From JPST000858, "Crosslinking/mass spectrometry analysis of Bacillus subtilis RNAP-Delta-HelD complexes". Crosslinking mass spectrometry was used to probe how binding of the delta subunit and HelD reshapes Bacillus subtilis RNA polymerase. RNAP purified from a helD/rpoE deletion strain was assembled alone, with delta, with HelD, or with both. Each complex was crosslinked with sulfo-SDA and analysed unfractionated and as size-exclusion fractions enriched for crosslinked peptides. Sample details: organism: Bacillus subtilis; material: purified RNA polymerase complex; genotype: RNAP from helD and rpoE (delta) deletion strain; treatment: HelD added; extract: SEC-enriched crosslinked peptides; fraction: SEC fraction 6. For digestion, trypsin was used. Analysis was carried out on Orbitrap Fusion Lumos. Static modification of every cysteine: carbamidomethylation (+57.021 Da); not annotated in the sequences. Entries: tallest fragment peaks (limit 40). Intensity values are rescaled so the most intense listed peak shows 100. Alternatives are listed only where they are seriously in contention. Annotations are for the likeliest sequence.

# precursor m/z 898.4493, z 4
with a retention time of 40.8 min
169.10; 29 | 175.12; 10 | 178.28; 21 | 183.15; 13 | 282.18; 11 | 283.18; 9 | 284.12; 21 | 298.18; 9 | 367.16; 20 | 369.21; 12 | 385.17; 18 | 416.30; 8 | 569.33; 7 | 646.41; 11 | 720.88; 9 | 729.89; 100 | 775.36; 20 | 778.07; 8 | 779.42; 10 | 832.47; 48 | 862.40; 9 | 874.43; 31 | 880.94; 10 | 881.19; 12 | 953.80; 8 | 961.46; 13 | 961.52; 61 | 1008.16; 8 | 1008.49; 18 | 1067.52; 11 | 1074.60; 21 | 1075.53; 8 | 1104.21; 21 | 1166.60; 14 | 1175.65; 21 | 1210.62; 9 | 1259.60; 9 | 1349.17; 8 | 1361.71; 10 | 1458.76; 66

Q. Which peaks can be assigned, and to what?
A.
169.10  b2
175.12  y1
282.18  b3
283.18  internal-PGK
284.12  internal-PGE
298.18  internal-PIS
369.21  b4
385.17  internal-PGET
416.30  y3
569.33  b6
646.41  y5
720.88  y13-18^2+
729.89  y13^2+
778.07  y21^3+
779.42  y14^2+
832.47  y7
953.80  y25^3+
961.52  y8
1008.16  y26^3+
1008.49  y26^3+ 13C
1074.60  y9
1166.60  y21^2+
1175.65  y10
1259.60  b11
1361.71  y12
1458.76  y13

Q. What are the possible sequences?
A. APISSLYYNYSPGKAEYEVPGETIEGEMVLKR [0.99]

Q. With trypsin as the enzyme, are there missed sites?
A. Yes, 2: after K14 and K31.

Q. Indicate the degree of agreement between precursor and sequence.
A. That is an error of +0.8 ppm, since the calculated m/z is 898.4485.